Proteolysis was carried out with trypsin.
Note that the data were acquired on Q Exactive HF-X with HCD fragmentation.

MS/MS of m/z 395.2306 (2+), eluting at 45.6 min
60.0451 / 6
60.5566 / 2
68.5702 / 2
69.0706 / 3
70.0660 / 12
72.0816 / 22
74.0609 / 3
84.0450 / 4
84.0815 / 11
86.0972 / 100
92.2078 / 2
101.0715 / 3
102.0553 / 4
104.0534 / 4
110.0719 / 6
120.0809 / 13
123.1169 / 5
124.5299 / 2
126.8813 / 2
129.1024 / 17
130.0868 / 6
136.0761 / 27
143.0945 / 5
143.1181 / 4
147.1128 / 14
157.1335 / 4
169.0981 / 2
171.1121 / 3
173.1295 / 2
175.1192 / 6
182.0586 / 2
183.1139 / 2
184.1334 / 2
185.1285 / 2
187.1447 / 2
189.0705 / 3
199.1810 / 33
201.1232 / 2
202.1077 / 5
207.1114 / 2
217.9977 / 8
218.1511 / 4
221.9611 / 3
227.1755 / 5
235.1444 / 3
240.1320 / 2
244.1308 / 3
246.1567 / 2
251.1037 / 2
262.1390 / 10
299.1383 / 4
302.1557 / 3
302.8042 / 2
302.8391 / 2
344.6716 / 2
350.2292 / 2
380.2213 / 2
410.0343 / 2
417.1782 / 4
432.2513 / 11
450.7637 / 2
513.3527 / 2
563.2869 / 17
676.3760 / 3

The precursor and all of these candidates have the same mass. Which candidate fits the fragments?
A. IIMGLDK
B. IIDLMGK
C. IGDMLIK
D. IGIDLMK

Selected: A, IIMGLDK. Looking at matched b and y ions, we get 6 for A, 4 for B, 4 for C and 3 for D.

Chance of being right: 98%
Peak identities: 147.1128 = y1, 262.1390 = y2, 432.2513 = y4, 563.2869 = y5, 676.3760 = y6, 227.1755 = b2, 129.1024 = y1-H2O, 130.0868 = y1-NH3, 244.1308 = y2-H2O, 199.1810 = a2, 143.1181 = internal GL-CO, 171.1121 = internal GL, 189.0705 = internal MG, 302.1557 = internal IMG, 417.1782 = internal MGLD, 84.0815 = immonium K-NH3, 86.0972 = immonium L/I, 104.0534 = immonium M